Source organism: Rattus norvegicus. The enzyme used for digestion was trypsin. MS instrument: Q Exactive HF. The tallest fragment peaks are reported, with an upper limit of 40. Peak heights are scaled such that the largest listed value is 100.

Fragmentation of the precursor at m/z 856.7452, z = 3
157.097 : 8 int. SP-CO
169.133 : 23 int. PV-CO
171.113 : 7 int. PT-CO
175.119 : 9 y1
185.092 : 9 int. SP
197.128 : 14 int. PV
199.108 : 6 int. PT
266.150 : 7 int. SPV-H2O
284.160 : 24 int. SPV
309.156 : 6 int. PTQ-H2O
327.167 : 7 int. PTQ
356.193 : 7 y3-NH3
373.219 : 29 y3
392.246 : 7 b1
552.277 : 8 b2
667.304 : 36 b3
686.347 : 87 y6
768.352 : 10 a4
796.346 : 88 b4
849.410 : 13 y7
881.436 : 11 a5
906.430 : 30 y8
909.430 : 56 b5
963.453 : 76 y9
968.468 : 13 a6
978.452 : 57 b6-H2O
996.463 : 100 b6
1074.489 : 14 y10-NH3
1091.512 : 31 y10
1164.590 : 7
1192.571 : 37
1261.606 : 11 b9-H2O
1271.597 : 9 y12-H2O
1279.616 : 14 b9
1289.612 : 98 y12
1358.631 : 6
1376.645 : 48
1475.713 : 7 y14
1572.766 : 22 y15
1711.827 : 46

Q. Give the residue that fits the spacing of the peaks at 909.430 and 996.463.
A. The residue matching the gap of 87.033 is serine (S), residue mass 87.032.

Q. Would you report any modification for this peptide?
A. Affirmative: a TMTpro tag on the N-terminus and carbamidomethylation on C2.

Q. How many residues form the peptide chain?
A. Residues: 21.

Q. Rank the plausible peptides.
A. (tmtpro)-SC(cam)DELSPVSPTQGGYPSEPTR [high]

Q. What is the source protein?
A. Protein TANC2 (Tanc2, F1LTE0), residues 1821 to 1841.

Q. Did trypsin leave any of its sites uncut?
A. None were missed.

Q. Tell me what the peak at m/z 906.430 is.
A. It is y8 at m/z 906.430: the last 8 residues (GYPSEPTR), charge 1+.